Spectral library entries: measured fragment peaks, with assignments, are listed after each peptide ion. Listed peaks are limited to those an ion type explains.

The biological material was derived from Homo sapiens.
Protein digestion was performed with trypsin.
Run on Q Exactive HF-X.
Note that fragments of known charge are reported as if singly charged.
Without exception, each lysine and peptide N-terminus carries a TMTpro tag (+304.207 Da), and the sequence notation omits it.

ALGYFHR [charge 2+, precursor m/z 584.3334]
x 110.072; rel_int 96; label H immonium
x 112.087; rel_int 8; label R-NH3 immonium
x 120.081; rel_int 14; label F immonium
x 136.076; rel_int 11; label Y immonium
x 157.109; rel_int 5; label y1-H2O
x 158.093; rel_int 19; label y1-NH3
x 175.119; rel_int 100; label y1
x 295.152; rel_int 24; label y2-NH3
x 305.214; rel_int 15; label cleaved tag
x 312.178; rel_int 12; label y2
x 348.257; rel_int 7; label a1
x 376.252; rel_int 15; label b1
x 442.220; rel_int 14; label y3-NH3
x 459.247; rel_int 6; label y3
x 489.336; rel_int 7; label b2
x 546.359; rel_int 20; label b3
x 662.307; rel_int 7; label y5-NH3
x 679.332; rel_int 7; label y5
x 681.427; rel_int 14; label a4
x 709.422; rel_int 28; label b4
x 775.389; rel_int 7; label y6-NH3
x 792.417; rel_int 10; label y6
x 828.495; rel_int 9; label a5
x 856.492; rel_int 16; label b5
x 1167.662; rel_int 40; label parent
Est. probability: 99%

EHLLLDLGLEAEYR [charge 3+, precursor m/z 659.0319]
x 110.072; rel_int 33; label H immonium
x 136.076; rel_int 5; label Y immonium
x 143.118; rel_int 3; label int LG-CO
x 158.093; rel_int 3; label y1-NH3
x 171.113; rel_int 3; label int LG
x 175.119; rel_int 9; label y1
x 199.181; rel_int 4; label int LL-CO
x 201.124; rel_int 2; label int LD-CO
x 227.176; rel_int 3; label int LL
x 229.118; rel_int 2; label int LD
x 286.140; rel_int 2; label int DLG
x 300.155; rel_int 2; label int GLE
x 305.214; rel_int 3; label cleaved tag
x 321.156; rel_int 4; label y2-NH3
x 338.182; rel_int 14; label y2
x 342.202; rel_int 3; label int LLD
x 434.258; rel_int 21; label b1
x 455.788; rel_int 2; label b5++
x 538.263; rel_int 8; label y4
x 543.322; rel_int 18; label a2
x 571.317; rel_int 100; label b2
x 656.406; rel_int 11; label a3
x 667.305; rel_int 6; label y5
x 684.401; rel_int 39; label b3
x 769.490; rel_int 4; label a4
x 780.389; rel_int 5; label y6
x 797.484; rel_int 12; label b4
x 837.410; rel_int 22; label y7
x 950.495; rel_int 21; label y8
x 1025.596; rel_int 17; label b6
x 1048.498; rel_int 2; label y9-NH3
x 1065.522; rel_int 19; label y9
x 1178.606; rel_int 13; label y10
x 1195.700; rel_int 1; label b8
x 1291.689; rel_int 6; label y11
Est. probability: 99%

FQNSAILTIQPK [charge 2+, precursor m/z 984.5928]
x 187.144; rel_int 2; label int LT-CO
x 215.139; rel_int 2; label int LT
x 273.119; rel_int 1; label int NSA
x 305.214; rel_int 13; label cleaved tag
x 386.204; rel_int 2; label int NSAI
x 401.178; rel_int 1; label int QNSA
x 424.288; rel_int 8; label a1
x 451.320; rel_int 15; label y1
x 452.283; rel_int 20; label b1
x 548.374; rel_int 100; label y2
x 552.348; rel_int 2; label a2
x 580.342; rel_int 12; label b2
x 658.423; rel_int 9; label y3-H2O
x 659.405; rel_int 18; label y3-NH3
x 666.391; rel_int 2; label a3
x 676.432; rel_int 9; label y3
x 694.386; rel_int 12; label b3
x 753.422; rel_int 4; label a4
x 763.408; rel_int 2; label b4-H2O
x 781.418; rel_int 18; label b4
x 789.517; rel_int 6; label y4
x 824.460; rel_int 7; label a5
x 834.444; rel_int 9; label b5-H2O
x 835.430; rel_int 4; label b5-NH3
x 852.455; rel_int 49; label b5
x 890.565; rel_int 9; label y5
x 937.543; rel_int 6; label a6
x 948.512; rel_int 3; label b6-NH3
x 965.539; rel_int 44; label b6
x 1003.648; rel_int 8; label y6
x 1050.629; rel_int 2; label a7
x 1061.598; rel_int 2; label b7-NH3
x 1078.624; rel_int 27; label b7
x 1116.734; rel_int 2; label y7
x 1161.659; rel_int 15; label b8-H2O
x 1179.672; rel_int 16; label b8
x 1187.768; rel_int 2; label y8
x 1274.740; rel_int 11; label b9-H2O
x 1292.755; rel_int 4; label b9
x 1420.814; rel_int 8; label b10
x 1968.182; rel_int 9; label parent
Est. probability: 99%